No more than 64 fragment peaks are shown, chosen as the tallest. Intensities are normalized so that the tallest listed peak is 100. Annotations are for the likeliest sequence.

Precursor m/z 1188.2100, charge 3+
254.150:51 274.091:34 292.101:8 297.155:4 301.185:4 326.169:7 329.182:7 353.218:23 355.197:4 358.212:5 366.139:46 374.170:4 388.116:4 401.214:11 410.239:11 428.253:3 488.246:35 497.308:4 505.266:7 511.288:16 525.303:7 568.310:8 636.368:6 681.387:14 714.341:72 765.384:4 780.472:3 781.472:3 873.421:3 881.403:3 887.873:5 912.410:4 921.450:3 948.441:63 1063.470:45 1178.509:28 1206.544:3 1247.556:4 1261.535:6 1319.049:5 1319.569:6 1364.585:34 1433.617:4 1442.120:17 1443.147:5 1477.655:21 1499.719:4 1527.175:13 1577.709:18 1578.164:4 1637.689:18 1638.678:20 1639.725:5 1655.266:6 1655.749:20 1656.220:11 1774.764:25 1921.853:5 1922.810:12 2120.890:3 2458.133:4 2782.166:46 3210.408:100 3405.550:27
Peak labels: 401.21 y3 +PER, 488.25 y4 +S, 714.34 y6 +PE, 948.44 y8 +SF, 1063.47 y9 +D, 1364.59 y11 +WD, 1477.66 y12 +L, 1637.69 y13 +C(cam), 1774.76 y14 +H, 887.87 y14++, 3210.41 y27, 254.15 b2 +(cam)-VP, 353.22 b3 +V, 410.24 b4 +G, 511.29 b5 +T, 568.31 b6 +G, 681.39 b7 +L, 329.18 internal-GTGL, 355.20 internal-PVGT, 374.17 internal-FPE, 525.30 internal-PVGTGL
Possible identities: {"(cam)-VPVGTGLVFDEQLNDFHC(cam)LWDDSFPESPER": "favoured"}
Measured neutral mass: 3561.608 Da

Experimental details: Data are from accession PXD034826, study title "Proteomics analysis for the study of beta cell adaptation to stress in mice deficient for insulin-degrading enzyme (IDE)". Taxonomy: Mus musculus. Sample conditions: strain: NOD; material: pancreatic islets. Digestion: trypsin. Acquisition was done on timsTOF. Fragment m/z values are singly charged equivalents where a charge could be assigned, and as recorded otherwise.